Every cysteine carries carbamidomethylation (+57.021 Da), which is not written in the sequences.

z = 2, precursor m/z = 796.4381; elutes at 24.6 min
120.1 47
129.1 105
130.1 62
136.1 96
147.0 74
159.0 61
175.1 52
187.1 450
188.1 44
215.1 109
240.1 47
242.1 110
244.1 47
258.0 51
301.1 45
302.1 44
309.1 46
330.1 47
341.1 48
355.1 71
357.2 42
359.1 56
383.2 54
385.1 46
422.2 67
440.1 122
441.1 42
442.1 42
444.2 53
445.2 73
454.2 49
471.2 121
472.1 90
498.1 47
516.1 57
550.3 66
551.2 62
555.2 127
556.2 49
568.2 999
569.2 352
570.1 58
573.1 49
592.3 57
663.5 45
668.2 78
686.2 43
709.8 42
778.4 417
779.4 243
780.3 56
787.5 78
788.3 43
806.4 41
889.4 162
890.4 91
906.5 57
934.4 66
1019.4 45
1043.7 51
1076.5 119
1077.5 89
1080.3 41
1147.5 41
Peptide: TIDDAGLQPLPPNLK, probability 0.99
Precursor mass error: -0.0 ppm; Bond coverage: 10 of 14; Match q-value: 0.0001; Source protein: Signal recognition particle subunit SRP72 (Srp72, Q5BHY9); Protein positions: 97-111
Explained peaks:
120.1 47 ?
129.1 105 y1-H2O
130.1 62 ?
136.1 96 ?
147.0 74 y1
159.0 61 ?
175.1 52 ?
187.1 450 a2
188.1 44 ?
215.1 109 b2
240.1 47 ?
242.1 110 y2-H2O
244.1 47 ?
258.0 51 ?
301.1 45 ?
302.1 44 ?
309.1 46 ?
330.1 47 b3
341.1 48 ?
355.1 71 ?
357.2 42 y3-NH3
359.1 56 ?
383.2 54 ?
385.1 46 ?
422.2 67 ?
440.1 122 ?
441.1 42 ?
442.1 42 ?
444.2 53 ?
445.2 73 b4
454.2 49 ?
471.2 121 y4
472.1 90 ?
498.1 47 b5-H2O
516.1 57 b5
550.3 66 y5-H2O
551.2 62 ?
555.2 127 b6-H2O
556.2 49 ?
568.2 999 y5
569.2 352 y5 isotope
570.1 58 ?
573.1 49 b6
592.3 57 ?
663.5 45 ?
668.2 78 b7-H2O
686.2 43 b7
709.8 42 ?
778.4 417 y7
779.4 243 y7 isotope
780.3 56 ?
787.5 78 precursor-H2O++
788.3 43 ?
806.4 41 ?
889.4 162 y8-NH3
890.4 91 y8-NH3 isotope
906.5 57 y8
934.4 66 ?
1019.4 45 ?
1043.7 51 ?
1076.5 119 y10
1077.5 89 y10 isotope
1080.3 41 ?
1147.5 41 y11

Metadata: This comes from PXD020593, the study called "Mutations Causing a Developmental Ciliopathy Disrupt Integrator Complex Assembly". Species in the dataset: Drosophila melanogaster and Homo sapiens. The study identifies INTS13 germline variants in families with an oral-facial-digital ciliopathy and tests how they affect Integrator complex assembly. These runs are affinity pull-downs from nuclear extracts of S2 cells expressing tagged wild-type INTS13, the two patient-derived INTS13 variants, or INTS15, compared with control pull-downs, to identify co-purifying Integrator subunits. Sample conditions: strain: S2. enzyme=trypsin. Data were collected on Orbitrap Fusion. Expect fragment mass errors of up to 0.5 m/z.